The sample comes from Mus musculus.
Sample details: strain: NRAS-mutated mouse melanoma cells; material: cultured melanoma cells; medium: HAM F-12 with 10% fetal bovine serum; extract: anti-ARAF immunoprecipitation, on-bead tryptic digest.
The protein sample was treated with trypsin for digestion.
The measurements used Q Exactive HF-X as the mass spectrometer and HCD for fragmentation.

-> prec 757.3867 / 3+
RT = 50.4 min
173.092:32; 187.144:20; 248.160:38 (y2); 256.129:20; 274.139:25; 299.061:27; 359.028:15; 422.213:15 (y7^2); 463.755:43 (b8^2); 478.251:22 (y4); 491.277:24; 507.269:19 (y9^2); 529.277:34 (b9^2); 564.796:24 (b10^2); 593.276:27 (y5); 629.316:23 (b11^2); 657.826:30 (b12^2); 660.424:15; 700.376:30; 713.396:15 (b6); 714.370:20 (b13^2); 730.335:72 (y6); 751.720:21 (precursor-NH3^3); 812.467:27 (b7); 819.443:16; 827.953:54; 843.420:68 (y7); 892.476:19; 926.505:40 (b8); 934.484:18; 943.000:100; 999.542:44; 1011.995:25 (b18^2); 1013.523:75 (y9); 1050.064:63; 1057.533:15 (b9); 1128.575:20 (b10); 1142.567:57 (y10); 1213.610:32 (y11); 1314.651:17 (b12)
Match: KERVEAVNMAEGIIHDTETK
Match confidence: very strong
Monoisotopic mass: 2269.1372 Da
Error: +0.5 ppm
Share of listed intensity explained: 60%
Bonds covered: 12 of 19
From protein: Stress-70 protein, mitochondrial (Hspa9, P38647)
Protein positions: 576-595
Precursor neutral mass: 2269.138 Da
Order taken from the database: K1-A6, T17-E18, T19-K20